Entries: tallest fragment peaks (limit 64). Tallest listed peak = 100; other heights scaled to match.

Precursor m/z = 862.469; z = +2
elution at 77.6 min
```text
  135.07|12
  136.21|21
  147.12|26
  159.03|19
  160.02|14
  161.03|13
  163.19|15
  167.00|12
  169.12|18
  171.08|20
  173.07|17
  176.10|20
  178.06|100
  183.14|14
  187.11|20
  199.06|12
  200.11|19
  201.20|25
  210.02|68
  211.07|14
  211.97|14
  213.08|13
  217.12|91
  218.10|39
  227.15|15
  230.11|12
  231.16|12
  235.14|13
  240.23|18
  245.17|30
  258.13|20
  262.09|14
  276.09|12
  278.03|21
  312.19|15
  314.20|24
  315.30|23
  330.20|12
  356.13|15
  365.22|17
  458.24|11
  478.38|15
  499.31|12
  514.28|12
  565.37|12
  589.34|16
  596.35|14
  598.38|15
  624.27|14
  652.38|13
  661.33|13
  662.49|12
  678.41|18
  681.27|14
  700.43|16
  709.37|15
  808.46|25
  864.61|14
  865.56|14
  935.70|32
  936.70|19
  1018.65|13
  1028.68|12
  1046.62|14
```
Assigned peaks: y1 (147.12), y3 (365.22), y4 (478.38), y5 (565.37), y6 (678.41), y8 (864.61), y9 (935.70), b2 (245.17), b6 (661.33), y2-H2O (200.11), b2-H2O (227.15), b3-H2O (314.20), b5-H2O (514.28), a2 (217.12), y10-NH3 or b10 (1046.62), y9 M+1 (936.70)
Call: MLSAEEKASVLSLFAK, probability 0.99
PTMs: none; Monoisotopic mass: 1722.9226 Da; Share of listed intensity explained: 29%; Observed mass: 1722.923 Da; Order not fixed by the main ion series: M1-L2, S3-E6, S9-V10, F14-A15

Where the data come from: The protease here was trypsin. Which fragmentation method? HCD. Fragment m/z values are accurate only to about 0.5.